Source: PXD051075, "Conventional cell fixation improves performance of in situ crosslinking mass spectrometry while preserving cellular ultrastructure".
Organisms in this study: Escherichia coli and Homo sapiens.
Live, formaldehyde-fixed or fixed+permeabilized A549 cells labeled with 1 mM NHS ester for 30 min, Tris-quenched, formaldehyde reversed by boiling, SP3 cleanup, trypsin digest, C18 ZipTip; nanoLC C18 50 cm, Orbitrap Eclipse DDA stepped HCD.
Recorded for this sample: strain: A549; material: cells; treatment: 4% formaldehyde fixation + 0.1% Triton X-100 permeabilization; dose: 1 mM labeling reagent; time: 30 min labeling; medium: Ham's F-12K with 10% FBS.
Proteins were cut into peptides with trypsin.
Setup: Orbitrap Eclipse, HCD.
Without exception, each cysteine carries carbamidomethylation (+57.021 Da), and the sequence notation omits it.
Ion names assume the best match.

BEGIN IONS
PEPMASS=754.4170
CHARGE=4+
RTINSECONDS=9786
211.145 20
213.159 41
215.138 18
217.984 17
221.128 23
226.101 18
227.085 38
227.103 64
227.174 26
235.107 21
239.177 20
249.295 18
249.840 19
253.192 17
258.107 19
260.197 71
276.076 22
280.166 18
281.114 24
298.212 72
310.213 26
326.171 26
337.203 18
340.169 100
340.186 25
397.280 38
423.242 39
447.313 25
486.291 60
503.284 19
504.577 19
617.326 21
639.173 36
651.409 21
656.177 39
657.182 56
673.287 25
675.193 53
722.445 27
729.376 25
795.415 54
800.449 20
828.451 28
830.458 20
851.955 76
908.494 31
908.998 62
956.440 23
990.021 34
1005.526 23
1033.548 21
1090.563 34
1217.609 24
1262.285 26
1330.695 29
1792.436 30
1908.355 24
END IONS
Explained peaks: 260.20 [y2+ +IK], 486.29 [y4+ +PE], 729.38 [y6+ +EN], 1005.53 [y8+ +YL], 617.33 [y10++ +DL], 795.42 [y13++ +AER], 851.96 [y14++ +L], 908.49 [y15++ +L], 990.02 [y16++ +Y], 1033.55 [y17++ +S], 1090.56 [y18++ +N], 298.21 [b3+ +ALL], 397.28 [b4+ +V], 722.45 [b7+ +EPV], 310.21 [int. PVI], 326.17 [int. VEP], 340.19 [int. PEI], 909.00 [y15++ iso1]
Peptide: ALLVEPVINSYLLAERDLYLENPEIK
Confidence in the match: 0.99
PTMs: none
Monoisotopic mass: 3013.6376 Da
Precursor error: +0.4 ppm
Share of listed intensity explained: 39%
Backbone bonds with an ion: 14 of 25
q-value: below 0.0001
Protein: Protein-glutamine gamma-glutamyltransferase 2 (TGM2, P21980)
Measured neutral mass: 3013.639 Da